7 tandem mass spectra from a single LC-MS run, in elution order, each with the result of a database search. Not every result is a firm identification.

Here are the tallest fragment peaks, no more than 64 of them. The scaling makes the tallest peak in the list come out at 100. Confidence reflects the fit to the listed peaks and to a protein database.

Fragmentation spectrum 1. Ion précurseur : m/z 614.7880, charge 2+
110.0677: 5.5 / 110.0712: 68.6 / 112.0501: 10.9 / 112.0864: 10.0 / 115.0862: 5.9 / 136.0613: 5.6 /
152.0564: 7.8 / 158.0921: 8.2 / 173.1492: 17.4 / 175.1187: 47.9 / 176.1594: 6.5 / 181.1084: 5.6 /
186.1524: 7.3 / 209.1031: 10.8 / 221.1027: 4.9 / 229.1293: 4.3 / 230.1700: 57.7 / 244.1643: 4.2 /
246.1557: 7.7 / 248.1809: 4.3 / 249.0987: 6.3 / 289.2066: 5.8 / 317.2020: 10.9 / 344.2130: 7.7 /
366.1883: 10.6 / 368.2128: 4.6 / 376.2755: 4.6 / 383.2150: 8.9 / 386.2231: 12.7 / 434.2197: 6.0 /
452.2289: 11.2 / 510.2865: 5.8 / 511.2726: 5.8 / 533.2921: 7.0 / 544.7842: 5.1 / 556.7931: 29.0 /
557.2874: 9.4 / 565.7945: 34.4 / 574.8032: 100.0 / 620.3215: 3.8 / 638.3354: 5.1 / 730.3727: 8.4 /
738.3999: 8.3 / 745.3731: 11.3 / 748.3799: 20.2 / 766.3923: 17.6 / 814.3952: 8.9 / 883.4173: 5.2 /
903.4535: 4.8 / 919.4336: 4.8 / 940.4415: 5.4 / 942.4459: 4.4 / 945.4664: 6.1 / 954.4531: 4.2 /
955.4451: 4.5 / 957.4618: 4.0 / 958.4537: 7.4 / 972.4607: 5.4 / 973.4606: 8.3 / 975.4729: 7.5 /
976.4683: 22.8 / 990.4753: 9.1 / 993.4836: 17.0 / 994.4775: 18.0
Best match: [+229.1629]-SS[+79.9663]FSQHAR
P(correct): 0.95
Explained peaks:
110.0712 Imm-H
230.1700 whole tag
175.1187 y1
565.7945 p-H3PO4^2
748.3799 b5-H3PO4
386.2231 b2-H3PO4
745.3731 y6
317.2020 b1
366.1883 y3-NH3
112.0864 Imm-R-NH3
814.3952 y7-H3PO4
383.2150 y3
158.0921 y1-NH3
246.1557 y2
533.2921 b3-H3PO4
289.2066 a1
511.2726 y4
229.1293 y2-NH3
620.3215 b4-H3PO4

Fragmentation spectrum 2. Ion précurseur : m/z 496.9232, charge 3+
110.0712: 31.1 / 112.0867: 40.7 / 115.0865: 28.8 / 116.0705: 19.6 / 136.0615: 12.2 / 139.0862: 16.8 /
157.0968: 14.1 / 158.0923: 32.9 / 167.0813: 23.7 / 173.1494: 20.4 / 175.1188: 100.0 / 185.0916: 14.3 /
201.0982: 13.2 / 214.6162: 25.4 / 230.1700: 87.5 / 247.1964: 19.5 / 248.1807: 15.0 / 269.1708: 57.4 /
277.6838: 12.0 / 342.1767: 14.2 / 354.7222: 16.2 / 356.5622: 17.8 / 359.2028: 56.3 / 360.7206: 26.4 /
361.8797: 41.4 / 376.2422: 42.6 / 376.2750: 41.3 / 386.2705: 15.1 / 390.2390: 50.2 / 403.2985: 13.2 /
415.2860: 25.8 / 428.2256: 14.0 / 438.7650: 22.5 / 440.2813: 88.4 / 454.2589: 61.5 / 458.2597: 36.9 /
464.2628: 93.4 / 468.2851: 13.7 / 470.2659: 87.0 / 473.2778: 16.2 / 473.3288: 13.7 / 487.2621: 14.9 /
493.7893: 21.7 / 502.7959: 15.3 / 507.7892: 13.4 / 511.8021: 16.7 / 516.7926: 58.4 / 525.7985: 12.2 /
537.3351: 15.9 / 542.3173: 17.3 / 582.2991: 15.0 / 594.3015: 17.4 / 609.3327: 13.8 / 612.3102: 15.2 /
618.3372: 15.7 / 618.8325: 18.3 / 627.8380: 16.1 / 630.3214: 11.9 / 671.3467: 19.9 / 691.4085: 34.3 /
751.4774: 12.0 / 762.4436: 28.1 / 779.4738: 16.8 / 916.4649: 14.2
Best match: [+229.1629]-RAPT[+79.9663]T[+79.9663]ALTLR
P(correct): 0.20
Also possible: [+229.1629]-RAPTT[+79.9663]ALT[+79.9663]LR (0.20); [+229.1629]-RAPT[+79.9663]TALT[+79.9663]LR (0.10); [+229.1629]-PARPS[+79.9663]PSPTGGR (0.10)
Explained peaks, taking the likeliest candidate:
175.1188 y1
464.2628 p-H3PO4^3
440.2813 b2-NH3
230.1700 whole tag
269.1708 b3-NH3^2
112.0867 Imm-R-NH3
158.0923 y1-NH3
537.3351 b3-NH3
386.2705 b1
277.6838 b3^2

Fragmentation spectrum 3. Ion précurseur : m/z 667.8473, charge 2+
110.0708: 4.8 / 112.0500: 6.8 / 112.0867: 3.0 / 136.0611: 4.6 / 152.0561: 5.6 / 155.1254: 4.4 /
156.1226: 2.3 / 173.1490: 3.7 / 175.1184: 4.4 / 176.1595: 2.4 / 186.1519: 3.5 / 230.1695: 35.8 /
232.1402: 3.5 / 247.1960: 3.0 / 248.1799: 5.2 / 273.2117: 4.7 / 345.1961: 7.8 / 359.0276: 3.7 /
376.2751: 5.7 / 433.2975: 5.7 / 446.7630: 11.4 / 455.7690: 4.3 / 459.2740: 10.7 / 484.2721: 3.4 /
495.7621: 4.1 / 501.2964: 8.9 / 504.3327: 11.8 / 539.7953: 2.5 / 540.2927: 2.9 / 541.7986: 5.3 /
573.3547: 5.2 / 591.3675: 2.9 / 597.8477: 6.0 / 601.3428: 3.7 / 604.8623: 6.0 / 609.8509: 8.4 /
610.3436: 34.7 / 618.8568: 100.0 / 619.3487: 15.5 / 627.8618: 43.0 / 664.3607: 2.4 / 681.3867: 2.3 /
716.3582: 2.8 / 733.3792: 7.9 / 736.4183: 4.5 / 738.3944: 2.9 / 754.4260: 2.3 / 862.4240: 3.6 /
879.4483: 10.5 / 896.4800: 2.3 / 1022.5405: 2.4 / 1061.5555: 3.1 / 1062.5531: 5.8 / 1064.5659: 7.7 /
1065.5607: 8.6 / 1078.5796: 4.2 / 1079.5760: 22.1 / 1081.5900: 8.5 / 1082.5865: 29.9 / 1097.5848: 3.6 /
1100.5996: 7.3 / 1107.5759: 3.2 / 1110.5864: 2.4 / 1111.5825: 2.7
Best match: [+229.1629]-DRYS[+79.9663]AGK[+229.1629]
P(correct): 0.99
Explained peaks:
618.8568 p-H3PO4^2
230.1695 whole tag
504.3327 y3
446.7630 y6-H3PO4^2
501.2964 b2
733.3792 b4-H3PO4
345.1961 b1
433.2975 y2
376.2751 y1
573.3547 y4-H3PO4
736.4183 y5-H3PO4
484.2721 b2-NH3
112.0867 Imm-R-NH3
664.3607 b3

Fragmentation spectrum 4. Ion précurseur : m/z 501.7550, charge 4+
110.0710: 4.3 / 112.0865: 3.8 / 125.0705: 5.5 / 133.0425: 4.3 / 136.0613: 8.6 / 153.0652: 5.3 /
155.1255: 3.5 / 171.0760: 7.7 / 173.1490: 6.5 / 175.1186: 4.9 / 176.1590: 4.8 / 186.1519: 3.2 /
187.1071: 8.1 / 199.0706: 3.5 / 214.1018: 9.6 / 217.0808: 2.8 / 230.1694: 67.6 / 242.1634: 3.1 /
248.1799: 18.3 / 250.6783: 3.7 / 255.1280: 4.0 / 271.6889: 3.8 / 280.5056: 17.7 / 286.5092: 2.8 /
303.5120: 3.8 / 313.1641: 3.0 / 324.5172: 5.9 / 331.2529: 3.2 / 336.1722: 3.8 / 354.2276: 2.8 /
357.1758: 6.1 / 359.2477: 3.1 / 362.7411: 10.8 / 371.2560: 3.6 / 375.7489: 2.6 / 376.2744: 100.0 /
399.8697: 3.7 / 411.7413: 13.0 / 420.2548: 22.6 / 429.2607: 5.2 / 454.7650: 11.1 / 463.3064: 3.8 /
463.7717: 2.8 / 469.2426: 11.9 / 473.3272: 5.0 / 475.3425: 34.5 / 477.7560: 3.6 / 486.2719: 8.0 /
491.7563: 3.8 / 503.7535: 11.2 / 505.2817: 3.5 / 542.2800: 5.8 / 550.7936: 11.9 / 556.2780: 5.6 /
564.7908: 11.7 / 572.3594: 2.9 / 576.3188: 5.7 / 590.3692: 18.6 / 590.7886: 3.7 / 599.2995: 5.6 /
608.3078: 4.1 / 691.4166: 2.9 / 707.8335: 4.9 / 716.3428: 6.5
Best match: [+229.1629]-RRLS[+79.9663]DC[+57.0215]ESTDVK[+229.1629]
P(correct): 0.99
Explained peaks:
376.2744 y1
230.1694 whole tag
475.3425 y2
420.2548 b5-H3PO4^2
590.3692 y3
469.2426 b5^2
564.7908 b7-H3PO4^2
362.7411 b4-H3PO4^2
716.3428 b10-H3PO4^2
133.0425 Imm-C(cam)
608.3078 b8-H3PO4^2
271.6889 b2^2
112.0865 Imm-R-NH3
199.0706 internal ES-H2O
359.2477 y1-NH3
313.1641 b5^3
691.4166 y4
572.3594 y3-H2O
217.0808 internal ES

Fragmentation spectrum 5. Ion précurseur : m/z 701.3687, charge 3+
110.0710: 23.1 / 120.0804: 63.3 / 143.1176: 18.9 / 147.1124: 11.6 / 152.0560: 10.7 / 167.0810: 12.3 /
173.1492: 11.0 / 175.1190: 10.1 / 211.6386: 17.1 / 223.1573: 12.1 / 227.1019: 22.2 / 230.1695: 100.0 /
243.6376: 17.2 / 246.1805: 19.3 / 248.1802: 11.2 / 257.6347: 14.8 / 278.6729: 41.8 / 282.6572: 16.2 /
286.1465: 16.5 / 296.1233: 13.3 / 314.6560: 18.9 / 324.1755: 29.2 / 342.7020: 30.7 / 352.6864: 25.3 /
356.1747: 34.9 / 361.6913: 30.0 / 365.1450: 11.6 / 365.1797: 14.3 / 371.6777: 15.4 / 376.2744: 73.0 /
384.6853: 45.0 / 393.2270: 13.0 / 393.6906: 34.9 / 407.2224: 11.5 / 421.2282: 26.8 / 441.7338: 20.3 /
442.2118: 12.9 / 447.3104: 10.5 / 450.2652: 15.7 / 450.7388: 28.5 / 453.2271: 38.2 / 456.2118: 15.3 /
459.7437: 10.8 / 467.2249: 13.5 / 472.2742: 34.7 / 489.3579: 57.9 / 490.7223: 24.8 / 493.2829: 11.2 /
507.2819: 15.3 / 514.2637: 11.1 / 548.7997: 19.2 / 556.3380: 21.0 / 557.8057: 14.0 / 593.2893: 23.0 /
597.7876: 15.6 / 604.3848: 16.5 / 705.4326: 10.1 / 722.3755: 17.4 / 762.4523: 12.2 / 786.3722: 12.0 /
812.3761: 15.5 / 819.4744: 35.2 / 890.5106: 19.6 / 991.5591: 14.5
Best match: [+229.1629]-RST[+79.9663]QESLTAGGTDLK[+229.1629]
P(correct): 0.80
Also possible: [+229.1629]-RS[+79.9663]TQESLTAGGTDLK[+229.1629] (0.20)
The fragments leave the site open.
Explained peaks, taking the likeliest candidate:
230.1695 whole tag
376.2744 y1
489.3579 y2
278.6729 b3-H3PO4^2
819.4744 y6
342.7020 b4-H3PO4^2
450.7388 b6-H3PO4^2
490.7223 b6-H2O^2
556.3380 b3-H3PO4
890.5106 y7
604.3848 y3
597.7876 b8-H2O^2
507.2819 b7-H3PO4^2
456.2118 b5^2
991.5591 y8
557.8057 b8-H3PO4^2
762.4523 y5
407.2224 b5-H3PO4^2
705.4326 y4

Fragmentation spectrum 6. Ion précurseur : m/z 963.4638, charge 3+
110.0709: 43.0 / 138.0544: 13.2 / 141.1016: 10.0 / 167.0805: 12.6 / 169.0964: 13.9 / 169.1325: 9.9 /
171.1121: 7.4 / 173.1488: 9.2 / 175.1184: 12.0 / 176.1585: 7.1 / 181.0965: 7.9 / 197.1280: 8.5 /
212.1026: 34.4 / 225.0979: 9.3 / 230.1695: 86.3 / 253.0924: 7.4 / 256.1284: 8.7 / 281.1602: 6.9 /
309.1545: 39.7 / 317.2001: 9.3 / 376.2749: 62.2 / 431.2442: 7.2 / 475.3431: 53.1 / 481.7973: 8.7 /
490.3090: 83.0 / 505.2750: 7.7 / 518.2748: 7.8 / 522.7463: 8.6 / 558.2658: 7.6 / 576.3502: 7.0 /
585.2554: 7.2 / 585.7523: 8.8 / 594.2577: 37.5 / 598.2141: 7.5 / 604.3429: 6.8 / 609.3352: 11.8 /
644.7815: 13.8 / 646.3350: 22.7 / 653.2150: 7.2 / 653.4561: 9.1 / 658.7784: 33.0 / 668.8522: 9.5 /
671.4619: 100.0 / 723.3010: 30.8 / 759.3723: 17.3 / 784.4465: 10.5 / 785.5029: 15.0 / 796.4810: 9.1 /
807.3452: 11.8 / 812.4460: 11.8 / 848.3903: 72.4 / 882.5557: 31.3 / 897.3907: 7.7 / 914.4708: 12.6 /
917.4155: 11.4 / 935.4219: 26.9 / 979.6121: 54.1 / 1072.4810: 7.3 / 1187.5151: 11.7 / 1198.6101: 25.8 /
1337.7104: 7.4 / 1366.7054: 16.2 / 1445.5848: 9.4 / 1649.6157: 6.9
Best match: [+229.1629]-SNSQSDSHDEEVS[+79.9663]PTPPNPVVK[+229.1629]
P(correct): 0.95
Explained peaks:
671.4619 y4
230.1695 whole tag
490.3090 y7^2
848.3903 b6
376.2749 y1
979.6121 y7
475.3431 y2
110.0709 Imm-H
309.1545 internal PPN
594.2577 b9^2
212.1026 internal PN
658.7784 b10^2
882.5557 y6
723.3010 b11^2
935.4219 b7
646.3350 b4
785.5029 y5
807.3452 b13-H3PO4^2
1187.5151 b9
917.4155 b7-H2O
169.1325 internal PV-CO
1445.5848 b11
225.0979 internal SH
317.2001 b1
653.4561 y4-H2O
585.7523 b9-NH3^2
481.7973 y7-NH3^2
197.1280 internal PV
518.2748 b3
505.2750 internal PPNPV
253.0924 internal HD
1072.4810 b8
431.2442 b2
585.2554 b9-H2O^2
604.3429 internal PPNPVV

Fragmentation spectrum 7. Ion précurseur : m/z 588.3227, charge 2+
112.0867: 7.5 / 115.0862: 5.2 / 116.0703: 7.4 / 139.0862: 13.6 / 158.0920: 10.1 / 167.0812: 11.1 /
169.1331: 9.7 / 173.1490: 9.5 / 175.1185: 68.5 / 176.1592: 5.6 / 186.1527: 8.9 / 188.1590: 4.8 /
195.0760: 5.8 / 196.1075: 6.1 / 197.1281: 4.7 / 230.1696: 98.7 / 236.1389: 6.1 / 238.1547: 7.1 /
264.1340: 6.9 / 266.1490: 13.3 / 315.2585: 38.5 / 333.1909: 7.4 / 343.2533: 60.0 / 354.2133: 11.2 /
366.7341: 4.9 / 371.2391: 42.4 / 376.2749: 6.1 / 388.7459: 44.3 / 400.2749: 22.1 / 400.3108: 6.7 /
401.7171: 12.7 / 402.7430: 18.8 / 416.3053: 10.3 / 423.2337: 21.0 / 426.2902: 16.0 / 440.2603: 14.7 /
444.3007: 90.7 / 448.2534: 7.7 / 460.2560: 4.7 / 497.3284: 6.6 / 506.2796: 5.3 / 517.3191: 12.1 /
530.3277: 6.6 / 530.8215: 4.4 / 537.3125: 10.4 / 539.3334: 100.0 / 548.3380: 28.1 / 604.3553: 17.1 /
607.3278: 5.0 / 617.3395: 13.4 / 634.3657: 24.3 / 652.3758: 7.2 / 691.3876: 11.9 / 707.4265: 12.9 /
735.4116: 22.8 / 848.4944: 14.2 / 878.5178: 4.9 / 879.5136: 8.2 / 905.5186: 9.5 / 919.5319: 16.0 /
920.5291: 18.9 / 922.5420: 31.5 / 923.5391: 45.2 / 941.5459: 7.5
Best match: [+229.1629]-LTPPS[+79.9663]PVR
P(correct): 0.99
Explained peaks:
539.3334 p-H3PO4^2
230.1696 whole tag
444.3007 b2
175.1185 y1
343.2533 b1
371.2391 y3
315.2585 a1
634.3657 y6-H3PO4
735.4116 y7-H3PO4
426.2902 b2-H2O
440.2603 y4-H3PO4
707.4265 b5-H3PO4
354.2133 y3-NH3
537.3125 y5-H3PO4
416.3053 a2
158.0920 y1-NH3
169.1331 internal PV-CO
112.0867 Imm-R-NH3
197.1281 internal PV

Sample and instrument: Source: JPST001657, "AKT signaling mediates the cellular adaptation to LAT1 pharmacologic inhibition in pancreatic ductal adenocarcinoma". Origin (species): Homo sapiens. Peptides were generated by digestion with trypsin. Measured on Q Exactive.